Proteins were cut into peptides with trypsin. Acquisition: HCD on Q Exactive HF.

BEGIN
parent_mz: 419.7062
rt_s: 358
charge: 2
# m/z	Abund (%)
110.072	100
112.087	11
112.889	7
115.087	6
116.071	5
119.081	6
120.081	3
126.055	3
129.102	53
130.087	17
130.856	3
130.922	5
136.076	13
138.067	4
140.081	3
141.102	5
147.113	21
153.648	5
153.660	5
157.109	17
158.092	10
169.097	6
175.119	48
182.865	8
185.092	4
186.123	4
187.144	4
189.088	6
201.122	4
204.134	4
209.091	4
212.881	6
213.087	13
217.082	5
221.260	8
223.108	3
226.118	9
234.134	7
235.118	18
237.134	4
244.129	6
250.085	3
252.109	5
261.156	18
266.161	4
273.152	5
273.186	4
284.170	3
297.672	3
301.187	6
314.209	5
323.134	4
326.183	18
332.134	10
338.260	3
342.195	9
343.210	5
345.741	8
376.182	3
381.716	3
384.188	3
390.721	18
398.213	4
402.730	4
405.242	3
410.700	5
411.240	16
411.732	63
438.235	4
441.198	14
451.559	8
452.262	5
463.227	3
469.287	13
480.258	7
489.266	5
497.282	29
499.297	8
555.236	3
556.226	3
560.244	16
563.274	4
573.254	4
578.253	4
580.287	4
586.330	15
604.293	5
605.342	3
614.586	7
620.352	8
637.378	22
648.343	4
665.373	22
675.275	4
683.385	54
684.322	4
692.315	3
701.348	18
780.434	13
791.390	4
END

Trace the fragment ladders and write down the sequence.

Neutral mass 837.398 Da (precursor m/z 419.7062, 2+).

Stepping through the y ions from the C-terminus, beginning from water plus a proton (19.018):
y1 147.113: +128.095 = K
y2 261.156: +114.043 = N
y3 376.182: +115.026 = D
y4 489.266: +113.084 = L/I
y5 604.293: +115.027 = D
y6 701.348: +97.055 = P
How far from the last y ion to MH+? 137.06 = H

b series, N-terminal residue first, counted from a proton (1.007):
b2 235.118: +234.111 = maybe A + Y, or F + S, or H + P; order not shown
b4 463.227: +228.109 = maybe D + L/I, or E + V, or M + P; order not shown
b5 578.253: +115.026 = D
Taking water and the last b ion from MH+ leaves 242.14 = maybe E + L/I, or K + N; order not shown

The match is the peptide HPDIDNK. Its calculated mass is 837.398 Da. The ladders do not distinguish L from I.

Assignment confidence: 99%
Ions assigned:
110.072,immonium H
129.102,y1-H2O
147.113,y1
261.156,y2
235.118,b2
701.348,y6
130.087,y1-NH3
560.244,b5-H2O
441.198,internal PDID
332.134,b3-H2O
244.129,y2-NH3
410.700,parent-H2O 2+
604.293,y5
489.266,y4
684.322,y6-NH3
675.275,b6-NH3
578.253,b5
376.182,y3
463.227,b4